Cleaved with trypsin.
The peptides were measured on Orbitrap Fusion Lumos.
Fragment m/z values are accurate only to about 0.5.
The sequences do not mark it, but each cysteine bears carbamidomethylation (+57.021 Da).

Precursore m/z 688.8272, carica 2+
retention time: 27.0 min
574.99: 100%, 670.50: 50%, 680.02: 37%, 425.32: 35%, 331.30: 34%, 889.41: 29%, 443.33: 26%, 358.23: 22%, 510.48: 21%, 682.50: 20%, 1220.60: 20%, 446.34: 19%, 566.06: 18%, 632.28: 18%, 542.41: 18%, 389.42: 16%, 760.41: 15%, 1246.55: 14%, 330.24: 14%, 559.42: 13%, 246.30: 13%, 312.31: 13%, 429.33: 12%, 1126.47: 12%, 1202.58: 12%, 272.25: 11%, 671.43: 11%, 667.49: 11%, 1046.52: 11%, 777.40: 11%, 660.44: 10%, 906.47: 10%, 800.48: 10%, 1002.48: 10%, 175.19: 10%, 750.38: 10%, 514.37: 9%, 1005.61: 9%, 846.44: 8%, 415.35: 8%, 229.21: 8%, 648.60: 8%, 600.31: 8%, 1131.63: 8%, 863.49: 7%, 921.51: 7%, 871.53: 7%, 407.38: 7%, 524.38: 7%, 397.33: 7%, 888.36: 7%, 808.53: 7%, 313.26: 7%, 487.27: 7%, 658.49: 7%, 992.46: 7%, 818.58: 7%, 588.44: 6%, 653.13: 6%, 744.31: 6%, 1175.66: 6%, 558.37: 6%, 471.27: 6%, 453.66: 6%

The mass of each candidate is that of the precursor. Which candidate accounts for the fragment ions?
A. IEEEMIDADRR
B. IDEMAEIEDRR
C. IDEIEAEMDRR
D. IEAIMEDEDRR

Candidate C, IDEIEAEMDRR. Ion types: b and y; matched: 7 for A, 11 for B, 18 for C and 8 for D.

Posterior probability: 0.99
Peak identities: 175.19: y1 | 229.21: b2 | 330.24: a3 | 331.30: y2 | 358.23: b3 | 389.42: y6^2 | 429.33: y3-NH3 | 443.33: a4 | 446.34: y3 | 471.27: b4 | 510.48: y8^2 | 559.42: y4-H2O | 574.99: y9^2 | 600.31: b5 | 632.28: y10^2 | 680.02: p-H2O^2 | 760.41: y6-NH3 | 777.40: y6 | 800.48: b7 | 888.36: y7-H2O | 889.41: y7-NH3 | 906.47: y7 | 1002.48: y8-NH3 | 1046.52: b9 | 1131.63: y9-NH3 | 1202.58: b10 | 1246.55: y10-NH3